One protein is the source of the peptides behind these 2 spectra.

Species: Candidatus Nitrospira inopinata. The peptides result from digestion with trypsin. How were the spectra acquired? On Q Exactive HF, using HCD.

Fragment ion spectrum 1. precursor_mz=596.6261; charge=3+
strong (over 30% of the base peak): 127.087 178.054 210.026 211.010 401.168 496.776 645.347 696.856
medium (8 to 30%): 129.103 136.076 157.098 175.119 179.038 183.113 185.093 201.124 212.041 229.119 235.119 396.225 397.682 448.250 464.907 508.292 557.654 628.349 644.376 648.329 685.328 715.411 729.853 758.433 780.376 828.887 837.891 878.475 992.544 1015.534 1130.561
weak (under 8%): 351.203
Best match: IDTAEQDHYAGRIEGL
ID confidence: very high, 99%
Peaks accounted for:
| m/z | ion |
|---|---|
| 644.376 | y6 |
| 715.411 | y7 |
| 878.475 | y8 |
| 1015.534 | y9 |
| 1130.561 | y10 |
| 729.853 | y13(2+) |
| 780.376 | y14(2+) |
| 837.891 | y15(2+) |
| 229.119 | b2 |
| 828.887 | b15(2+) |
| 685.328 | y12-18(2+) |
| 201.124 | a2 |
| 136.076 | imm Y |

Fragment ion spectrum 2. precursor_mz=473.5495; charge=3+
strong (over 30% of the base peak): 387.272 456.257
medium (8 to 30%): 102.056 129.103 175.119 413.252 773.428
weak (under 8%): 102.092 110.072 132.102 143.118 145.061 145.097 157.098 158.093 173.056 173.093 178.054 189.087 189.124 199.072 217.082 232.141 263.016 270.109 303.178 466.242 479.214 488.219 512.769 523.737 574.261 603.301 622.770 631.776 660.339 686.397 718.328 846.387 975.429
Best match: (carb)-IDTAEQDHYAGR
ID confidence: high, 85%
Peaks accounted for:
| m/z | ion |
|---|---|
| 175.119 | y1 |
| 232.141 | y2 |
| 303.178 | y3 |
| 466.242 | y4 |
| 603.301 | y5 |
| 718.328 | y6 |
| 846.387 | y7 |
| 975.429 | y8 |
| 488.219 | y8(2+) |
| 523.737 | y9(2+) |
| 574.261 | y10(2+) |
| 631.776 | y11(2+) |
| 157.098 | b1 |
| 622.770 | b11(2+) |
| 158.093 | y1-17 |
| 479.214 | y8-18(2+) |
| 129.103 | a1 |
| 102.056 | imm E |
| 110.072 | imm H |

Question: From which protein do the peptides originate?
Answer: Uncharacterized protein (NITINOP_0868, A0A0S4KN20).

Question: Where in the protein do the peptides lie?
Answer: IDTAEQDHYAGR (29-40), IDTAEQDHYAGRIEGL (29-44).

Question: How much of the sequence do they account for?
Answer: 13% of the protein: 16 of 122 residues.